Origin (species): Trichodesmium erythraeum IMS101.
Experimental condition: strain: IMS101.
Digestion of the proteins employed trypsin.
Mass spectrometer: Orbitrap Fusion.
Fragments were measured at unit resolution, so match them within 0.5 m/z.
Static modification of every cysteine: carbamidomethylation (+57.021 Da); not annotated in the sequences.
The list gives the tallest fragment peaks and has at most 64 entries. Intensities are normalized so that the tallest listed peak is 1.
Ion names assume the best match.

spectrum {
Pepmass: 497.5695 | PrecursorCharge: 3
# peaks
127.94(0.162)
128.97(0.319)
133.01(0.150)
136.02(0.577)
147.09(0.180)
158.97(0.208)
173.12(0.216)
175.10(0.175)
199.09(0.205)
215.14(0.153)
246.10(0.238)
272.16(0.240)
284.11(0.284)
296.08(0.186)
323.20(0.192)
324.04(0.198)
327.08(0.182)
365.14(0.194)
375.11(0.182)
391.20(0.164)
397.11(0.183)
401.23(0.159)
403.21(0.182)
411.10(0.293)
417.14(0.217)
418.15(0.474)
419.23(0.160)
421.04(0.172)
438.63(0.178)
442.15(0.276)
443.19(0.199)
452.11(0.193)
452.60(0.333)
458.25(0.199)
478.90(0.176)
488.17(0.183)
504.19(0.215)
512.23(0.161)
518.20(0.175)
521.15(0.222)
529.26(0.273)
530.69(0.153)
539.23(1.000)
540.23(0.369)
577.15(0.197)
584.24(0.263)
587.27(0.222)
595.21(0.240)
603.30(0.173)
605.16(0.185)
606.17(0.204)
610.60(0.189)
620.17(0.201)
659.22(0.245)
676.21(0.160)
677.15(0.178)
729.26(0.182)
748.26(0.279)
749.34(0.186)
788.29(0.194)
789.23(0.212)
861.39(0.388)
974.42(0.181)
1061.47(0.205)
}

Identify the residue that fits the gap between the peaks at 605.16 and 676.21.
The observed gap, 71.05, agrees with the residue mass of alanine (A), 71.04.

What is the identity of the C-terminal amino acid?
Lysine, written K.

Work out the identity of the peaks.
y1-H2O = 128.97; imm(Y) = 136.02; y1 = 147.09; y2 = 284.11; b3 = 391.20; y4 = 442.15; b4-H2O = 488.17; y5 = 539.23; y5 isotope = 540.23; b5-H2O = 587.27; b5 = 605.16; b6 = 676.21

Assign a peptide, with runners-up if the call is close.
  NM[Oxidation]EDVAYIPTGHK 95%

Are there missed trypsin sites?
No missed sites.

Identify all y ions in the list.
y1, y2, y4 and y5.

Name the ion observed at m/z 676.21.
Assignment for m/z 676.21: b6, i.e. the first 6 residues (NMEDVA), charge 1+.